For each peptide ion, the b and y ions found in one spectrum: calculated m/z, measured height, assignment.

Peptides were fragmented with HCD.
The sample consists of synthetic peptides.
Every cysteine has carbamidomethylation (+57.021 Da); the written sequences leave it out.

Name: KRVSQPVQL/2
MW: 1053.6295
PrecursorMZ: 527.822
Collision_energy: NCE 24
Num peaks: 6
260.160 307 y2
398.245 269 b7++
456.282 192 y4
462.275 999 b8++
599.362 230 b5
795.484 461 b7

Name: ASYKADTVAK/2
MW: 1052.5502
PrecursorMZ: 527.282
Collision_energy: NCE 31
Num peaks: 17
147.113 549 y1
159.076 130 b2
218.150 559 y2
366.716 190 y7++
418.266 290 y4
448.248 719 y8++
491.764 829 y9++
521.272 160 b5
533.293 150 y5
604.330 999 y6
636.299 240 b6
732.425 639 y7
737.346 160 b7
836.415 230 b8
895.488 180 y8
907.452 200 b9
982.520 80 y9

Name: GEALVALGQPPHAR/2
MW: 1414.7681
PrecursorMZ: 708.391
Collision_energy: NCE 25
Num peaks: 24
175.119 24 y1
187.071 49 b2
246.156 49 y2
258.108 268 b3
371.193 268 b4
470.261 195 b5
473.764 49 y9++
480.268 49 y4
523.299 122 y10++
541.298 244 b6
577.320 999 y5
579.841 73 y11++
615.359 73 y12++
654.382 268 b7
705.379 146 y6
711.404 97 b8
762.401 804 y7
839.462 219 b9
875.485 414 y8
936.515 24 b10
946.522 804 y9
1045.590 317 y10
1170.627 49 b12
1241.664 24 b13

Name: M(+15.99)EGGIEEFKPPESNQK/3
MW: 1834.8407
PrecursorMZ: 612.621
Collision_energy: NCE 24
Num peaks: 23
147.113 61 y1
277.085 261 b2
334.107 61 b3
391.128 61 b4
400.201 584 y7++
464.248 92 y8++
476.246 31 y4
504.212 77 b5
537.783 169 y9++
602.304 138 y10++
605.289 15 y5
633.255 31 b6
666.825 400 y11++
702.342 108 y6
723.367 92 y12++
751.878 215 y13++
762.297 61 b7
780.389 999 y14++
799.394 630 y7
844.910 200 y15++
909.366 108 b8
927.489 31 y8
1037.461 46 b9